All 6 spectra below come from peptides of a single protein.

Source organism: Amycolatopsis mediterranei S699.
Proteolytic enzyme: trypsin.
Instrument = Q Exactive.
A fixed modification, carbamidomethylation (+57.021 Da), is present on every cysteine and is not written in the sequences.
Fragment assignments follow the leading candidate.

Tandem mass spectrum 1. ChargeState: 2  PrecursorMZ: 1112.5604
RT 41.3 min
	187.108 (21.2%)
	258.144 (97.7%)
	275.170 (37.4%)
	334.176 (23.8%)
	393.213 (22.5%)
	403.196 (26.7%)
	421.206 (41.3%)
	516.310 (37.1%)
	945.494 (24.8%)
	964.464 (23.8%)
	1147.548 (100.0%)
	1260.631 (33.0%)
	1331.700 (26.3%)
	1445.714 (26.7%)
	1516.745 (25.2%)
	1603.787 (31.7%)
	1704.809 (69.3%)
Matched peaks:
m/z 275.170: y3 +GAK
m/z 516.310: y5 +QL
m/z 945.494: y9
m/z 1147.548: y11 +SD
m/z 1260.631: y12 +L
m/z 1445.714: y14 +NA
m/z 1516.745: y15 +A
m/z 1603.787: y16 +S
m/z 1704.809: y17 +T
m/z 187.108: b2 +SV
m/z 258.144: b3 +A
m/z 421.206: b4 +Y
m/z 964.464: b10
m/z 403.196: b4-18
m/z 393.213: a4
m/z 334.176: int(VAY)
Best candidate: SVAYVTSANALSDEQTAQLGAK
Est. probability: 99%

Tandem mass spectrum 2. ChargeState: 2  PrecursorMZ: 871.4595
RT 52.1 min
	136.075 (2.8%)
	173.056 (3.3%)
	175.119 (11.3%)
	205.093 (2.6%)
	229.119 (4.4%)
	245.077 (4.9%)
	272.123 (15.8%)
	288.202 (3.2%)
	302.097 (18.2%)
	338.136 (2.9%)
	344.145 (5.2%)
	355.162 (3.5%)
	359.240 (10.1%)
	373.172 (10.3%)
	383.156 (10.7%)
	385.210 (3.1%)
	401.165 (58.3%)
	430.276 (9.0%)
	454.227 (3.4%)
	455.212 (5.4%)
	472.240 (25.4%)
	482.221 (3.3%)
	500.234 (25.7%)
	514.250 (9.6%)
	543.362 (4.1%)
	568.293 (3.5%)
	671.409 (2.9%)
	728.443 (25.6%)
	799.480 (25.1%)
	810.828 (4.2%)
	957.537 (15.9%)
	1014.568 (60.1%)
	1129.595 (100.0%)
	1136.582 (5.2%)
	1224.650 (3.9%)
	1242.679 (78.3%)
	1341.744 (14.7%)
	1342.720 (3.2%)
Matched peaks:
m/z 175.119: y1 +R
m/z 288.202: y2 +L
m/z 359.240: y3 +A
m/z 430.276: y4 +A
m/z 543.362: y5 +L
m/z 728.443: y7 +GQ
m/z 799.480: y8 +A
m/z 957.537: y10 +SA
m/z 1014.568: y11 +G
m/z 1129.595: y12 +D
m/z 1242.679: y13 +I
m/z 1341.744: y14 +V
m/z 272.123: b3 +VGD
m/z 401.165: b4 +E
m/z 500.234: b5 +V
m/z 383.156: b4-18
m/z 482.221: b5-18
m/z 373.172: a4
m/z 472.240: a5
m/z 173.056: int(GD)
m/z 229.119: int(EV)
m/z 245.077: int(DE)
m/z 302.097: int(GDE)
m/z 344.145: int(DEV)
m/z 385.210: int(VIDG)
Best candidate: VGDEVIDGSAAGQLAALR
Est. probability: 99%

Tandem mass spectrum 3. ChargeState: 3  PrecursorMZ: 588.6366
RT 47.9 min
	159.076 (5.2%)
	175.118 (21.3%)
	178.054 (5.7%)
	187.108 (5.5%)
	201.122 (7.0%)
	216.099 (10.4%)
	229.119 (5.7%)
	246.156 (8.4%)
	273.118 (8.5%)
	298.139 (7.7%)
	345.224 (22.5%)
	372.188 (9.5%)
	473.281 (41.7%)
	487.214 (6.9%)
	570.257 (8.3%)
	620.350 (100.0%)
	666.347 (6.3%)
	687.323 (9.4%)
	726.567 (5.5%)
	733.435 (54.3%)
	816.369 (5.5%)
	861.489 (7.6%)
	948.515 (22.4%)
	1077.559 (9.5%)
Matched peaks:
m/z 175.118: y1 +R
m/z 246.156: y2 +A
m/z 345.224: y3 +V
m/z 473.281: y4 +Q
m/z 620.350: y5 +F
m/z 733.435: y6 +L
m/z 861.489: y7 +Q
m/z 948.515: y8 +S
m/z 1077.559: y9 +E
m/z 159.076: b2 +TG
m/z 273.118: b3 +N
m/z 372.188: b4 +V
m/z 487.214: b5 +D
m/z 687.323: b7 +TV
m/z 816.369: b8 +E
m/z 570.257: b6-18
m/z 201.122: int(TV)
m/z 216.099: int(SQ)
m/z 229.119: int(VE)
Best candidate: TGNVDTVESQLFQVAR
Est. probability: 99%

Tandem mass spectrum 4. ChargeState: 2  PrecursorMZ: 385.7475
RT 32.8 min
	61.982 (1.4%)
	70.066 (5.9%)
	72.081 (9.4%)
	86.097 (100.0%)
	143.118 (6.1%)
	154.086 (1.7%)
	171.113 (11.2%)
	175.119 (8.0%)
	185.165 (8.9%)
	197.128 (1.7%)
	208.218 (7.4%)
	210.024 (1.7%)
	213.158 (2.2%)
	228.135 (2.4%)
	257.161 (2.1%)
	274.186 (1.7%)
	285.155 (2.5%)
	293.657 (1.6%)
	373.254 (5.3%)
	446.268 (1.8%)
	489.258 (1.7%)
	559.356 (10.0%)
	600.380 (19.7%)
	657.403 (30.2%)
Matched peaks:
m/z 175.119: y1 +R
m/z 274.186: y2 +V
m/z 373.254: y3 +V
m/z 600.380: y6 +GGL
m/z 657.403: y7 +G
m/z 171.113: b2 +LG
m/z 228.135: b3 +G
m/z 285.155: b4 +G
m/z 257.161: y2-17
m/z 143.118: a2
m/z 185.165: int(LV-28)
m/z 213.158: int(LV)
m/z 72.081: V immonium
m/z 86.097: L/I immonium
Best candidate: LGGGLVVR
Est. probability: 99%

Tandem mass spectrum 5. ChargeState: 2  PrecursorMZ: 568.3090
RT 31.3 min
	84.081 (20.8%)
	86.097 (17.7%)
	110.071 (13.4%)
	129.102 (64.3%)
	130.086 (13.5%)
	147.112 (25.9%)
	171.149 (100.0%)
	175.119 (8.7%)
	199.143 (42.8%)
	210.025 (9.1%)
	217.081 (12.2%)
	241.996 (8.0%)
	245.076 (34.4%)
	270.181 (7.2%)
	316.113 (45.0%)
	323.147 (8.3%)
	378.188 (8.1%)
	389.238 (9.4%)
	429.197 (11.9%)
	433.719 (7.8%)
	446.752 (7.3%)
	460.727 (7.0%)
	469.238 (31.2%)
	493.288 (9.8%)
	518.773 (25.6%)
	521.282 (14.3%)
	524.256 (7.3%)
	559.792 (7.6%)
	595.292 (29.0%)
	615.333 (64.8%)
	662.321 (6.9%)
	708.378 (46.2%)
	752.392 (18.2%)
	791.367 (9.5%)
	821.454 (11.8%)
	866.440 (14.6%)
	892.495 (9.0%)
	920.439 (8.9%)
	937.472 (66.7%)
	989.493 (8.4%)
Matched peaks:
m/z 147.112: y1 +K
m/z 389.238: y3 +LE
m/z 615.333: y5 +PE
m/z 752.392: y6 +H
m/z 866.440: y7 +N
m/z 433.719: y7^2
m/z 937.472: y8 +A
m/z 469.238: y8^2
m/z 518.773: y9^2 +V
m/z 199.143: b2 +VV
m/z 270.181: b3 +A
m/z 521.282: b5 +NH
m/z 989.493: b9
m/z 129.102: y1-18
m/z 130.086: y1-17
m/z 920.439: y8-17
m/z 460.727: y8-17^2
m/z 171.149: a2
m/z 493.288: a5
m/z 559.792: parent-17^2
m/z 323.147: int(ANH)
m/z 84.081: K-17 immonium
m/z 86.097: L/I immonium
m/z 110.071: H immonium
Best candidate: VVANHPELEK
Est. probability: 99%

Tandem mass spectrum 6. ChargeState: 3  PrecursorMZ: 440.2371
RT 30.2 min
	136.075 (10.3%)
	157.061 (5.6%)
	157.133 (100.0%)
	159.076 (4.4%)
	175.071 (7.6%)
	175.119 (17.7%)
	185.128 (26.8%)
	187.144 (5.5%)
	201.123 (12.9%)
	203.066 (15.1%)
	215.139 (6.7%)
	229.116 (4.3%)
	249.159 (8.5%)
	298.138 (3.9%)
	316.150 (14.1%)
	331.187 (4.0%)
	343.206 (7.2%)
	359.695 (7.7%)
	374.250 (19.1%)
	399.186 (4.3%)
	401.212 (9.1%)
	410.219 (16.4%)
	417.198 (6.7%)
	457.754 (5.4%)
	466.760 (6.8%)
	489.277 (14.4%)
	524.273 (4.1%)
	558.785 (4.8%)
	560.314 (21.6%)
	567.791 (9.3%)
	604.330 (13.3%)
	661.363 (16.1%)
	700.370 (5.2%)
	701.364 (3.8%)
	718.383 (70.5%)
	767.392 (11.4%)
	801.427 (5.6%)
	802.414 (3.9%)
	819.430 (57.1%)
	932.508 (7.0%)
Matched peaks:
m/z 175.119: y1 +R
m/z 374.250: y3 +AK
m/z 489.277: y4 +D
m/z 560.314: y5 +A
m/z 661.363: y6 +T
m/z 331.187: y6^2
m/z 718.383: y7 +G
m/z 359.695: y7^2
m/z 819.430: y8 +T
m/z 410.219: y8^2
m/z 932.508: y9 +L
m/z 466.760: y9^2
m/z 524.273: y10^2 +D
m/z 567.791: y11^2 +S
m/z 185.128: b2 +AL
m/z 700.370: y7-18
m/z 801.427: y8-18
m/z 401.212: y8-18^2
m/z 457.754: y9-18^2
m/z 558.785: y11-18^2
m/z 157.133: a2
m/z 159.076: int(TG)
m/z 175.071: int(SD-28)
m/z 187.144: int(LT-28)
m/z 201.123: int(LS)
m/z 203.066: int(SD)
m/z 215.139: int(LT)
m/z 229.116: int(DL)
m/z 298.138: int(LSD-18)
m/z 316.150: int(LSD)
m/z 417.198: int(SDLT)
Best candidate: ALSDLTGTADAKR
Est. probability: 99%

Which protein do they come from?
ATP synthase subunit delta (atpH, A0A9R0P4Z2).

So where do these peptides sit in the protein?
TGNVDTVESQLFQVAR (116-131), VVANHPELEK (132-141), ALSDLTGTADAKR (142-154), SVAYVTSANALSDEQTAQLGAK (203-224), LGGGLVVR (243-250), VGDEVIDGSAAGQLAALR (251-268).

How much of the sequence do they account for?
Coverage 32% (87/274 residues).